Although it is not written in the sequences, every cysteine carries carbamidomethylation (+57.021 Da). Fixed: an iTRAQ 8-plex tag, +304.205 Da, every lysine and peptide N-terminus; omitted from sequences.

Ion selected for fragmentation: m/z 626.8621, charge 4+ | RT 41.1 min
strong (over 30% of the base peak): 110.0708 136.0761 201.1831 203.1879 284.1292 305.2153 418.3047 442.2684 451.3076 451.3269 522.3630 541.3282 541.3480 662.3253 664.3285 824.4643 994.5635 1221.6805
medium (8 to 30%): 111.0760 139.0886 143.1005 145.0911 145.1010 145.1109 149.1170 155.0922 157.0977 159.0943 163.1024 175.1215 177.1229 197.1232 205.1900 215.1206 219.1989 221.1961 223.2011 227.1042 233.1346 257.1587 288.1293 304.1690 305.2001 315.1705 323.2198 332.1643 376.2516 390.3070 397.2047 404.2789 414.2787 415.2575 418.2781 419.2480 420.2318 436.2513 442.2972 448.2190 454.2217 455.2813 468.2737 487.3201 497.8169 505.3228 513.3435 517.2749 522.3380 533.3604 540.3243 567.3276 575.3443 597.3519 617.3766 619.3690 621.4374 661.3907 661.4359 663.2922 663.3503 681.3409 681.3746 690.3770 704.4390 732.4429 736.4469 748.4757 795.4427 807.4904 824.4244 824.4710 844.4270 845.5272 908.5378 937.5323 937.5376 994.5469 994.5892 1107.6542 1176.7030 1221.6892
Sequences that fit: {"HVPGEIGLNYVLTADVAK": "99%"}
PTMs: only the fixed ones | Elemental formula: C100[13C]14H186N28[15N]2O32 | Mass error: -2.7 ppm | Matched intensity: 32% | Protein: Integrin subunit alpha 9 (ITGA9, A0ABI7WT16) | Location: 504-521 | Neutral mass: 2503.419 Da
Peak assignments: 110.07: imm. H, 111.08: imm. H isotope, 136.08: imm. Y, 305.22: whole tag, 414.28: a1, 442.27: b1, 448.22: internal GLNY, 451.33: y1, 505.32: y2-NH3, 513.34: a2, 522.36: y2, 541.35: b2, 736.45: y4, 807.49: y5, 824.46: b5, 908.54: y6, 937.54: b6, 994.56: b7, 1107.65: b8, 1221.69: b9

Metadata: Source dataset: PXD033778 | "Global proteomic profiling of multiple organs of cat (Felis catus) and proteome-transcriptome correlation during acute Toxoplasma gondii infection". Species of origin: Felis catus. Digestion protease: trypsin. The instrument used was TripleTOF 5600.